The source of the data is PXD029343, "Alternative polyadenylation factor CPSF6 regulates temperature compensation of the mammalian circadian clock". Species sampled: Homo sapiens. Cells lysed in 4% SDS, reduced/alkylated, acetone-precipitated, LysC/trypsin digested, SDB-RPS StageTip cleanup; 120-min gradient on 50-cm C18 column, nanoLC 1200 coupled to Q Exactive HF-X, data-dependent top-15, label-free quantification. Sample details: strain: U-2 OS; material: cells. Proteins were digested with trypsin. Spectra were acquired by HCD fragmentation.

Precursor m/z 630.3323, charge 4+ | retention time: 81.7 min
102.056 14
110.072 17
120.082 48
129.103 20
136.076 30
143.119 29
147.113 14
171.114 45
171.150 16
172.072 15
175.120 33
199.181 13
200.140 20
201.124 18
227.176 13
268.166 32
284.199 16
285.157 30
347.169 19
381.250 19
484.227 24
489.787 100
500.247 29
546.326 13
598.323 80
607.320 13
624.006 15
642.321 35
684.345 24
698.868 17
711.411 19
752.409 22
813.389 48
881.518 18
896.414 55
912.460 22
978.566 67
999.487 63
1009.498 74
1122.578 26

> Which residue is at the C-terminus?
Arginine [R].

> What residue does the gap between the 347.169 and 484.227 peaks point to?
They sit 137.058 apart, and that matches histidine (H) (residue mass 137.059).

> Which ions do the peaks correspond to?
102.056 = Imm-E, 110.072 = Imm-H, 143.119 = a2, 171.114 = b2, 172.072 = int. GN, 175.120 = y1, 199.181 = int. LI-CO, 201.124 = int. LS, 227.176 = int. LI, 284.199 = int. ILG, 285.157 = int. LGN, 347.169 = y3, 484.227 = y4, 500.247 = y9(2+), 607.320 = b6, 642.321 = y12(2+), 684.345 = y6, 698.868 = y13(2+), 813.389 = y7, 896.414 = b9, 912.460 = y8, 999.487 = y9, 1009.498 = b10, 1122.578 = b11

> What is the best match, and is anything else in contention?
AVADHLSSDLILGNISVESLHGDR
P(correct): 99%